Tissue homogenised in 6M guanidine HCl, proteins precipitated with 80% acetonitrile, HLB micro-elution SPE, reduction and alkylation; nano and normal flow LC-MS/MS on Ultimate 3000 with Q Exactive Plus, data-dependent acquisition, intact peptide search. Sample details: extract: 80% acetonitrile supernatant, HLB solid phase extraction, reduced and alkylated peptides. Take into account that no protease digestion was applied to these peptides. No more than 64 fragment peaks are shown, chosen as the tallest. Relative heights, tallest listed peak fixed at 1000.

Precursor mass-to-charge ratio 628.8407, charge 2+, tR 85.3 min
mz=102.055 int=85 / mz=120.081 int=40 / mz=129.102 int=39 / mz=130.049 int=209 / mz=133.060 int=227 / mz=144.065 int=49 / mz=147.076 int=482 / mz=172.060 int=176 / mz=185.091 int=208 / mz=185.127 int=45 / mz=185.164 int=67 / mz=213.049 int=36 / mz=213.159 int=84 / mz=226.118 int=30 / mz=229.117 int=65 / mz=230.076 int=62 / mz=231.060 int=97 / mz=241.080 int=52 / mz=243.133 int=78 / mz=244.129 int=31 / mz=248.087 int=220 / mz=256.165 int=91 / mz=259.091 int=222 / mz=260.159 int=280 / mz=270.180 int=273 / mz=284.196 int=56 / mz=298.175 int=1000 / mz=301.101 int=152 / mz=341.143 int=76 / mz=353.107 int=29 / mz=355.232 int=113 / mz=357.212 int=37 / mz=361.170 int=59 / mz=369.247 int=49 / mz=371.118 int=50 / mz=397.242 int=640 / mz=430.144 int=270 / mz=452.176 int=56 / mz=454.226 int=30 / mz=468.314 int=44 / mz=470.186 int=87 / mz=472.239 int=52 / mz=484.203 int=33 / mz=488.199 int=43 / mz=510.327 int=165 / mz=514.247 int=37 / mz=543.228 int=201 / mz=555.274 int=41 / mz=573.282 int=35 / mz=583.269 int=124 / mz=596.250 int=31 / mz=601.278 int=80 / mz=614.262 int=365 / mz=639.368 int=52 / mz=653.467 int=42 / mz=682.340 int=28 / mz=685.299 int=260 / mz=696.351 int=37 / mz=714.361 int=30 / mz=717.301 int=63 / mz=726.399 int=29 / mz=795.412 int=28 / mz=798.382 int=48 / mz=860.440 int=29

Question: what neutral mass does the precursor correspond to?
Mass (neutral) 1255.667 Da, computed as (m/z − 1.00728) × 2.

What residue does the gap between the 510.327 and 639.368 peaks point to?
The separation is 129.041, consistent with glutamate (E) at residue mass 129.043.

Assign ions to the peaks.
147.076 = y1 +Q | 260.159 = y2 +L | 860.440 = y8 | 185.091 = b2 +(ac)-AA | 298.175 = b3 +L | 397.242 = b4 +V | 510.327 = b5 +L | 639.368 = b6 +E | 130.049 = y1-NH3 | 243.133 = y2-NH3 | 601.278 = y6-NH3 | 270.180 = a3 | 369.247 = a4 | 185.127 = int. AL | 185.164 = int. LV-CO | 213.159 = int. LV | 226.118 = int. GSV-H2O | 244.129 = int. GSV | 284.196 = int. ALV | 357.212 = int. GSVL | 102.055 = imm E

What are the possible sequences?
1. (ac)-AALVLEDGSVLQ (99%)

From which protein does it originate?
Multifunctional protein CAD (Cad, B2RQC6), residues 2 to 13.